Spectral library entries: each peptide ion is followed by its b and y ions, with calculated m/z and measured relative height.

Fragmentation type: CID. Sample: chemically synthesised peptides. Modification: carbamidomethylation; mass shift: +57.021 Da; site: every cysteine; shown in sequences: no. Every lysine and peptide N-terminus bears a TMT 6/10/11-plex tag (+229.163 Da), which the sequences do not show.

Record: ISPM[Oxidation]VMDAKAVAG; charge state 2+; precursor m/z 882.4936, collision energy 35
343.254(26) b1
430.286(34) b2
430.756(4) y7^2
667.854(2) y11^2
674.440(11) y5
711.370(2) y12^2
724.406(29) b9^2
745.477(100) y6
759.925(44) b10^2
773.443(7) b5
809.459(71) b11^2
844.978(68) b12^2
860.504(17) y7
904.483(3) b6
991.544(16) y8
1019.510(49) b7
1090.613(10) y9
1237.648(1) y10
1334.701(26) y11
1421.733(22) y12

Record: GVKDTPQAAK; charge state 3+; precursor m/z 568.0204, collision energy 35
372.263(4) b3^2
376.276(11) y1
386.260(2) b2
429.776(100) b4^2
447.313(7) y2
480.300(23) b5^2
518.350(10) y3
528.826(6) b6^2
592.856(10) b7^2
628.374(7) b8^2
646.409(3) y4
658.901(3) y8^2
663.893(5) b9^2
708.435(2) y9^2
743.518(12) b3
844.509(26) y6
858.545(3) b4
959.593(3) b5

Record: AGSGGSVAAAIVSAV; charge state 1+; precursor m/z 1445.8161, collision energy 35
445.261(1) b3
502.282(2) b4
559.304(4) b5
646.336(19) b6
745.404(31) b7
816.441(45) b8
887.520(63) y10
958.516(100) b10
1071.600(100) b11
1170.668(78) b12
1257.700(33) b13
1328.737(12) b14

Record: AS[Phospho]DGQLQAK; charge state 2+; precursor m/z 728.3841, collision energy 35
301.207(6) b1
344.731(1) y4^2
376.276(24) y1
408.761(2) y5^2
447.313(16) y2
468.206(5) b2
494.785(1) y7^2
575.371(14) y3
578.284(4) y8^2
583.233(37) b3
640.254(9) b4
688.456(100) y4
768.313(8) b5
816.514(4) y5
873.536(70) y6
881.397(8) b6
988.562(23) y7
1009.455(8) b7
1080.492(6) b8
1155.561(2) y8

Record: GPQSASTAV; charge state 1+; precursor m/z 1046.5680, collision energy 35
384.244(2) b2
512.303(16) b3
599.335(31) b4
670.372(46) b5
757.404(45) b6
760.384(11) y8
858.452(69) b7
929.489(100) b8

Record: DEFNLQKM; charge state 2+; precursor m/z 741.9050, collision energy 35
345.197(41) b1
474.240(48) b2
507.316(40) y2
569.810(2) y7^2
621.308(21) b3
635.375(34) y3
667.379(100) b7^2
735.351(22) b4
748.459(18) y4
848.435(32) b5
862.502(34) y5
976.494(42) b6
1009.570(49) y6
1138.613(36) y7

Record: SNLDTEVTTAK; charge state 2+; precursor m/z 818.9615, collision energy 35
317.202(5) b1
376.276(34) y1
431.245(13) b2
447.313(12) y2
544.329(12) b3
548.361(15) y3
649.408(37) y4
659.356(100) b4
660.864(15) y10^2
748.477(25) y5
760.404(12) b5
877.519(11) y6
889.446(29) b6
978.567(79) y7
988.515(22) b7
1089.562(10) b8
1093.594(21) y8
1190.610(5) b9
1206.678(9) y9
1261.647(11) b10
1320.721(11) y10

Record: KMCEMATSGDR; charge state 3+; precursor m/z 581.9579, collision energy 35
175.119(8) y1
294.218(4) b1^2
359.738(4) b2^2
434.199(2) y4
439.753(6) b3^2
504.275(20) b4^2
513.703(2) y9^2
535.247(5) y5
569.795(21) b5^2
587.428(1) b1
605.313(18) b6^2
606.284(6) y6
655.837(14) b7^2
699.353(4) b8^2
718.469(4) b2
727.864(5) b9^2
737.325(12) y7
785.377(100) b10^2
866.367(4) y8
1007.542(1) b4
1026.398(2) y9
1157.438(2) y10

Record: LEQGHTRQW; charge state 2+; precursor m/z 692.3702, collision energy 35
333.156(6) y2
343.254(20) b1
397.722(6) b5^2
448.245(20) b6^2
456.725(3) y7^2
472.297(52) b2
489.257(21) y3
521.247(7) y8^2
526.296(70) b7^2
590.305(100) y4
600.355(30) b3
657.377(30) b4
727.363(13) y5
784.385(18) y6
794.436(21) b5
895.484(32) b6
912.443(52) y7
1041.486(37) y8
1051.585(6) b7